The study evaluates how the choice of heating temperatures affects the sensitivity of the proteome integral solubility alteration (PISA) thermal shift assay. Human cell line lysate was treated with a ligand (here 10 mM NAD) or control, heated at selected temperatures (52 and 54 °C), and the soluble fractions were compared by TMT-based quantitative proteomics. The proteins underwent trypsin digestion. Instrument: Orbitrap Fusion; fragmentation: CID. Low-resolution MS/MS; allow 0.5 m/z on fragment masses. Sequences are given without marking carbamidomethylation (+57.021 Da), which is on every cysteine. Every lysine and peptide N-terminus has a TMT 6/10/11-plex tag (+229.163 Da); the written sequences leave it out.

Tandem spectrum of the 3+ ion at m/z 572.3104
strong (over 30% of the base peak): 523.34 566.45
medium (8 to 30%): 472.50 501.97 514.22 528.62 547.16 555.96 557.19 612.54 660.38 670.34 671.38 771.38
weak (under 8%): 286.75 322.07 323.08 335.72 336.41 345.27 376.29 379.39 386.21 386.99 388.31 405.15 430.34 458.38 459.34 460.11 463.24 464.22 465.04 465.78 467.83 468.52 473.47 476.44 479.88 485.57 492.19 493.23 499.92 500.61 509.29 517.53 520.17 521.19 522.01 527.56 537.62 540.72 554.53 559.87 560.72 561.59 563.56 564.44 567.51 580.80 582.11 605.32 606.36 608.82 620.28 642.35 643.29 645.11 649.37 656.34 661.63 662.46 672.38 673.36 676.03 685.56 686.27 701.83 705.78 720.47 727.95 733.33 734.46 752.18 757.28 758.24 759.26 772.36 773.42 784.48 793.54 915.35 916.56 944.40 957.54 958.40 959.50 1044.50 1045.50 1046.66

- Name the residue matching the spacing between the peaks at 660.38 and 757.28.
  The gap is 96.90, which matches proline (P), residue mass 97.05.

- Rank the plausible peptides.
  WMLPPQGAISETR
P(correct): 99%

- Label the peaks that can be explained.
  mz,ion
566.45,p-H2O+++
660.38,b3
528.62,y10++
555.96,b8++
771.38,b12++
547.16,b2
612.54,b9++
492.19,y4
757.28,b4
605.32,y5
733.33,y7
405.15,y3
958.40,y9
606.36,y5 M+1
493.23,y4 M+1
734.46,y7 M+1

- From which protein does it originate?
  D-glutamate cyclase, mitochondrial (DGLUCY, Q7Z3D6), residues 74 to 86.

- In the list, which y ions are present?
  y3, y4, y5, y7, y9 and y10.

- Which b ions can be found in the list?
  b2, b3, b4, b8, b9 and b12.

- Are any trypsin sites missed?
  Zero.